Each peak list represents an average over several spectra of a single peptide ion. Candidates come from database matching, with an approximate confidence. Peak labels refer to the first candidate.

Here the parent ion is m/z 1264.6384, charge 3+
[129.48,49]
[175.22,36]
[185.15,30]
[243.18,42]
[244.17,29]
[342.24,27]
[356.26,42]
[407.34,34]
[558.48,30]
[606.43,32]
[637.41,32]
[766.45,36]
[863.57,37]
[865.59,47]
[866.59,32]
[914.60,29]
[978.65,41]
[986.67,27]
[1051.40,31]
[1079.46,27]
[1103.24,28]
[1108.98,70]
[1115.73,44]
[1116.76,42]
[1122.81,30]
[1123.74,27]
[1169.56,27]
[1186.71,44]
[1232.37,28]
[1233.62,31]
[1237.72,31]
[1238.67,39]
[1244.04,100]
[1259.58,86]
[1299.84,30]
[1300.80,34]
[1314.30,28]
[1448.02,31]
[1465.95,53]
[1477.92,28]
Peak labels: y(29)^3 at 1108.98 | y(7) at 865.59 | y(10) at 1186.71 | y(9) at 1115.73 | b(3) at 356.26 | b(2) at 243.18 | y(8) at 978.65 | b(7) at 863.57 | y(6) at 766.45 | y(3) at 407.34 | b(5) at 606.43 | y(5) at 637.41 | y(7)+i at 866.59 | y(11) at 1299.84 | y(9)^2 at 558.48
Potential peptides: {"ELLLHQESDNSAQLSQIDTEQLLAHLVETEM(ox)IK": "90%"}
Elemental formula: C162H267N43O59S | Matched intensity: 39%

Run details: The analysed material came from Zea mays. Fragmentation type: HCD. Fragments were measured at unit resolution, so match them within 0.5 m/z.